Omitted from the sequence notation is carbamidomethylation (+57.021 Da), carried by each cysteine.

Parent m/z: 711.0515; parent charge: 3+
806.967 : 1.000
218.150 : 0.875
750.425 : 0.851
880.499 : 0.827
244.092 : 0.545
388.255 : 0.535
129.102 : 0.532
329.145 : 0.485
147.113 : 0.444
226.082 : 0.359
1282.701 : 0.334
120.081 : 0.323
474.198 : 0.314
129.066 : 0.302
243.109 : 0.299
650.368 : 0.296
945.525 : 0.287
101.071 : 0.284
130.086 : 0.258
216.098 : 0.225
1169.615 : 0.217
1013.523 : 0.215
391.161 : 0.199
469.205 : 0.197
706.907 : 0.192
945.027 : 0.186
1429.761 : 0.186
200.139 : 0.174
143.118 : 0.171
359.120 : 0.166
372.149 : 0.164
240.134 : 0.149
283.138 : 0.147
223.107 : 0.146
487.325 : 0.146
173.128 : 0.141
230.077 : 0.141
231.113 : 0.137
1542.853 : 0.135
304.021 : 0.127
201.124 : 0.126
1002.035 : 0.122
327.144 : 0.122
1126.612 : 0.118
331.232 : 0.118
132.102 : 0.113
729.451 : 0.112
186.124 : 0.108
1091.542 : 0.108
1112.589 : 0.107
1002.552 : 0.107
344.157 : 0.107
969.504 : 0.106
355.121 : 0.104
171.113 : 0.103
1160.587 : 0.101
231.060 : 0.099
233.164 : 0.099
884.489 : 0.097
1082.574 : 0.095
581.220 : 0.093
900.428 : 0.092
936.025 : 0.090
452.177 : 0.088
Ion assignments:
147.11,y1
218.15,y2
331.23,y3
388.26,y4
487.33,y5
729.45,y7
650.37,y12^2+
706.91,y13^2+
750.43,y14^2+
806.97,y15^2+
880.50,y16^2+
945.03,y17^2+
1002.04,y18^2+
129.07,b2
243.11,b3
372.15,b4
129.10,y1-H2O
130.09,y1-NH3
200.14,y2-H2O
201.12,y2-NH3
1112.59,y10-NH3
1282.70,y12-NH3
936.03,y17-H2O^2+
226.08,b3-NH3
355.12,b4-NH3
101.07,a2
344.16,a4
143.12,LG-CO internal
171.11,LG internal
216.10,NE-CO internal
244.09,NE internal
391.16,NEF internal
120.08,imm F
945.53,y17^2+ isotope
Rank 1: GANEFLSLGLREDELVGIAK, 99%
Modified residues: none; Elemental formula: C94H155N25O31; Calculated monoisotopic mass: 2130.1321 Da; Explained intensity: 71%; Protein: 4-(cytidine 5'-diphospho)-2-C-methyl-D-erythritol kinase (ispE, A0AAI8MMP4); Protein's organism: Helicobacter cinaedi; Observed mass: 2130.133 Da

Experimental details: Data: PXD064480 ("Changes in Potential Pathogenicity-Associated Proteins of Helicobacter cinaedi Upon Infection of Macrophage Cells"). Sample: Helicobacter cinaedi CCUG 18818 = ATCC BAA-847. Sample conditions: strain: ATCC BAA-847. Digestion protease: trypsin. Tandem mass spectra were obtained on Q Exactive HF.